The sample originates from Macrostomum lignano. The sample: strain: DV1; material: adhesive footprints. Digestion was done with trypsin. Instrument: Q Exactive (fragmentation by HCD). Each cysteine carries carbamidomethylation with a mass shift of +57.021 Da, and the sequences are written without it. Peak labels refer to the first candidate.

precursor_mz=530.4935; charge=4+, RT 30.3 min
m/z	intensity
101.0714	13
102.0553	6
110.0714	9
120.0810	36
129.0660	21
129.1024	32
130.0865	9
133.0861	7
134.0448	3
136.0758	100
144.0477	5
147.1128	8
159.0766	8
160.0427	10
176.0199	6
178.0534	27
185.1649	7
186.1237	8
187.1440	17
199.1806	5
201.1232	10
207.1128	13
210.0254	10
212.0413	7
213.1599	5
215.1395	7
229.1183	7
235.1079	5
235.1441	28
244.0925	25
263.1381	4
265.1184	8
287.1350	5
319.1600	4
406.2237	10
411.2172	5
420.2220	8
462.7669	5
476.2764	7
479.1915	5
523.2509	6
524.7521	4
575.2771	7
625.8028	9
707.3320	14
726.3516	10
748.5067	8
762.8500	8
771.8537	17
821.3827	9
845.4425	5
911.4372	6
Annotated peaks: a(2) 101.0714, imm. E 102.0553, imm. H 110.0714, b(2) 129.0660, y(1)-H2O 129.1024, y(1)-NH3 130.0865, imm. Y 136.0758, y(1) 147.1128, int VE-CO 201.1232, int AY-CO 207.1128, int VE 229.1183, int AY 235.1079, int YV-CO 235.1441, b(3) 244.0925, int YV 263.1381, int YT 265.1184, y(3) 319.1600, y(4) 479.1915, y(8)^2+ 524.7521, y(9)^2+ 575.2771, y(10)^2+ 625.8028, y(11)^2+ 707.3320, y(12)-H2O^2+ 762.8500, y(12)^2+ 771.8537, y(13)^2+ 821.3827, y(7) 911.4372
Best hit: AGDAYVEYTTHYRLCGDK
Conf.: secure, 99%
Modified residues: only the fixed ones
Elemental formula: C92H135N25O31S
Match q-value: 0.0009
Measured neutral mass: 2117.945 Da